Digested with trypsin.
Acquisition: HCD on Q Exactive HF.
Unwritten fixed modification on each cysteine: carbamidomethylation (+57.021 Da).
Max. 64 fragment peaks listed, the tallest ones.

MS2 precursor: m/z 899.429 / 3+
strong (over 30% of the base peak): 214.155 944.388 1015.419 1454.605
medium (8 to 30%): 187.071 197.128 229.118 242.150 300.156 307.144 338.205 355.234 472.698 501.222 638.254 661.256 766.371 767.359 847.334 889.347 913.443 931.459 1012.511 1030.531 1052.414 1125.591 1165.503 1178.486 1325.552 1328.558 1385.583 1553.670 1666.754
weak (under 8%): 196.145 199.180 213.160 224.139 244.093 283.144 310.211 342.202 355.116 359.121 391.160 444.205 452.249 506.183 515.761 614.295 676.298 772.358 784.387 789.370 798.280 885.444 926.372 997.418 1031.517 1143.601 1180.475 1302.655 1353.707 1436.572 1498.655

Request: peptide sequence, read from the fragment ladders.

Neutral mass 2695.265 Da (precursor m/z 899.429, 3+).

Here is the y series, read from the C-terminus and starting from water plus a proton (19.018):
y2 307.144: +288.126 = a gap that may be C(+57.02) + K (this step gives no order)
y3 444.205: +137.061 = H
y4 501.222: +57.017 = G
y5 661.256: +160.034 = C(+57.02)
y6 847.334: +186.078 = W
y7 944.388: +97.054 = P
y8 1015.419: +71.031 = A
y9 1178.486: +163.067 = Y
y10 1325.552: +147.066 = F
y11 1454.605: +129.053 = E
y12 1553.670: +99.065 = V
y13 1666.754: +113.084 = L/I
Last y -> MH+ (whole peptide): 1029.52 = a gap (residues unknown)

Start at 1.007 (a proton) and follow the b series from the N-terminus:
b2 242.150: +241.143 = a gap that may be L/I + Q (this step gives no order)
b3 355.234: +113.084 = L/I
b? 784.387: +429.153 = a gap (residues unknown)
b? 931.459: +147.072 = F
b? 1030.531: +99.072 = V
b? 1143.601: +113.070 = L/I

Sequence with mass gaps: [241.143 Da]L[429.153 Da]FVLVEFYAPWCGH[288.126 Da]. L is written for L/I.

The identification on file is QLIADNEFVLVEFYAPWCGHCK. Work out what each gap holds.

241.143 Da is QL, whose residues add up to 241.143.
429.153 Da is ADNE, whose residues add up to 429.150.
288.126 Da is C[Carbamidomethyl]K, whose residues add up to 288.126.
Peptide mass: 2695.256 Da (calculated).

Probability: 99%
Peaks accounted for:
187.07 → int AD
213.16 → int VL
214.16 → a2
224.14 → b2-H2O
229.12 → int VE
242.15 → b2
244.09 → int NE
300.16 → int IAD
307.14 → y2
338.21 → b3-NH3
342.20 → int LVE
355.23 → b3
359.12 → int DNE
391.16 → int NEF
444.21 → y3
472.70 → y7 2+
501.22 → y4
638.25 → int PWCGH
661.26 → y5
766.37 → b7-H2O
767.36 → b7-NH3
784.39 → b7
798.28 → int PWCGHC
847.33 → y6
913.44 → b8-H2O
931.46 → b8
944.39 → y7
1012.51 → b9-H2O
1015.42 → y8
1030.53 → b9
1125.59 → b10-H2O
1143.60 → b10
1178.49 → y9
1325.55 → y10
1353.71 → b12-H2O
1436.57 → y11-H2O
1454.61 → y11
1553.67 → y12
1666.75 → y13